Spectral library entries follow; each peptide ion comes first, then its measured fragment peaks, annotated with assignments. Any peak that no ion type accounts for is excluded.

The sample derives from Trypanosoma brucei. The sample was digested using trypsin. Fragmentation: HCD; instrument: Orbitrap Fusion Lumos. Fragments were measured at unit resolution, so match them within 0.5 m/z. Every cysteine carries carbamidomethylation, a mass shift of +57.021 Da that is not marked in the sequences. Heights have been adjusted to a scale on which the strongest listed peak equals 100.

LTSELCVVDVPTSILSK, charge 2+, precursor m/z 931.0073
187.16 12 a2
197.15 11 b2-H2O
215.23 19 b2
217.17 17 y2-NH3
234.20 15 y2
274.17 13 a3
284.18 22 b3-H2O
330.21 17 y3-NH3
347.26 24 y3
403.20 11 a4
413.29 25 b4-H2O
431.26 31 b4
547.41 15 y5
745.51 100 y7
746.48 44 y7+i
844.58 32 y8
845.58 12 y8+i
959.60 33 y9
960.60 21 y9+i
1058.73 52 y10
1059.66 28 y10+i
1157.77 28 y11
1158.80 16 y11+i
1314.73 19 b12
1315.66 14 b12+i
1317.81 24 y12
1318.78 23 y12+i
Match probability: 0.99

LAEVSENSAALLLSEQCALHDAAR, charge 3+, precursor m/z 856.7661
157.10 42 y1-H2O or a2
175.18 17 y1
185.17 91 b2
314.23 71 b3
317.24 30 y3
432.25 20 y4
569.35 40 y5
570.29 16 y5+i
629.57 19 y11^2 or b6
682.44 21 y6
686.05 23 y12^2
742.60 20 y13^2
753.47 21 y7
799.23 19 y14^2
834.70 17 y15^2
913.57 35 y8 or y17^2
970.86 14 y18^2
1041.61 27 y9
1078.87 23 y20^2
1170.65 27 y10
1257.67 100 y11
1258.61 50 y11+i
1370.74 72 y12
1371.72 48 y12+i
1483.87 56 y13
1484.84 30 y13+i
1596.95 28 y14
1597.96 20 y14+i
1667.97 19 y15
Match probability: 0.99